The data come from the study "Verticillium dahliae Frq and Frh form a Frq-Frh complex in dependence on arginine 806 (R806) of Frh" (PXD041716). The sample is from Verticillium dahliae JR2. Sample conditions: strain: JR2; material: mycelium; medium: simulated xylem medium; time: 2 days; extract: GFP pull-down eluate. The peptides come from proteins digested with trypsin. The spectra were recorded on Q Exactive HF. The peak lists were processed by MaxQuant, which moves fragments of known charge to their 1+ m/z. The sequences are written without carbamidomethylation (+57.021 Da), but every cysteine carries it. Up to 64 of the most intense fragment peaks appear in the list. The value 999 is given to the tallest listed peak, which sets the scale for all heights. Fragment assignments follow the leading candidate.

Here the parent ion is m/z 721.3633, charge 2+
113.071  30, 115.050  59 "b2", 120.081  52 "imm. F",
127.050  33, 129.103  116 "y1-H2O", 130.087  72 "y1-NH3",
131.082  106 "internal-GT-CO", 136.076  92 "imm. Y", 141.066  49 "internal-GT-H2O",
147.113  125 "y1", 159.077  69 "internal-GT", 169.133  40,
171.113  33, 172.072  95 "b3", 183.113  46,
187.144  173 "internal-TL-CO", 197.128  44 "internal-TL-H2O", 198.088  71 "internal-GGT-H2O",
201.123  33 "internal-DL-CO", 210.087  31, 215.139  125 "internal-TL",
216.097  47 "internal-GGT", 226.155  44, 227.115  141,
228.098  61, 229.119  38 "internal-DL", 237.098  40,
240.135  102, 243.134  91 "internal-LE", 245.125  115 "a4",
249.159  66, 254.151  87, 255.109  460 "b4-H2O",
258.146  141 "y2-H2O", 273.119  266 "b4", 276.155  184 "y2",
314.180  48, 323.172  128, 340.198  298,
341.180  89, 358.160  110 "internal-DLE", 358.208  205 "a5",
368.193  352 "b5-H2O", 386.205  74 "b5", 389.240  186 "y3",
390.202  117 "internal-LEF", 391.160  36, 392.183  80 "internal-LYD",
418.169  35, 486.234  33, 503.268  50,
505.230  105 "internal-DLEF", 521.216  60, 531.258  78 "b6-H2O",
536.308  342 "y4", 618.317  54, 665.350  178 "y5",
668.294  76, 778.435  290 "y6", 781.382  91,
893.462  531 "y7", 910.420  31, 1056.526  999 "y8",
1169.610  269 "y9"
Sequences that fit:
- GGGTLYDLEFLEK (confidence 99%)
Mods: none
Precursor mass error: -1.1 ppm
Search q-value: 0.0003
Stretches of unproven order: none